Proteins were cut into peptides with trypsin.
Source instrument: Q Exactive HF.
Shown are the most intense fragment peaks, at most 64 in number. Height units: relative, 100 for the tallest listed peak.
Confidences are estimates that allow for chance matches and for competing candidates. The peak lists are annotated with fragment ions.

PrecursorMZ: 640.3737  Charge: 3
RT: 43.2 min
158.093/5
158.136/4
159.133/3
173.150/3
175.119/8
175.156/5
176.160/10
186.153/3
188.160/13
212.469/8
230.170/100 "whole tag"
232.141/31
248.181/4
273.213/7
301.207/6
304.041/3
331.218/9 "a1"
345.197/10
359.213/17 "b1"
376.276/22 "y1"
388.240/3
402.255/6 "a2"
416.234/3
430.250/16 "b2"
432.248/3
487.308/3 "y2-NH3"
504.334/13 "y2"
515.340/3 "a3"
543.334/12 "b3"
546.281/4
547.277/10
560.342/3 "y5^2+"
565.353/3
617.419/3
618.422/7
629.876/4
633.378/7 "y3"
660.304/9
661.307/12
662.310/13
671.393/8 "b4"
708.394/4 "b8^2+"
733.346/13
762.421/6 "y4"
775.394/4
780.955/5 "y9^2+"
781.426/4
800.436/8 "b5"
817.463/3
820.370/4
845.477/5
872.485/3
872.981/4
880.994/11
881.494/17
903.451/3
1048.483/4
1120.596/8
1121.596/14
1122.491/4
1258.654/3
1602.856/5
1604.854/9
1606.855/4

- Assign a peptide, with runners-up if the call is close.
  [TMT6plex]-EALQEK[TMT6plex]EEQK[TMT6plex], probability 99%

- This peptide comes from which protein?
  Splicing factor 3B subunit 2 (Sf3b2, Q3UJB0), residues 521 to 530.

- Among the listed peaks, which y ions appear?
  y1, y2, y3, y4, y5 and y9.

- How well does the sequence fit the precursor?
  The theoretical value, m/z 640.3733, yields a relative error of +0.7 ppm.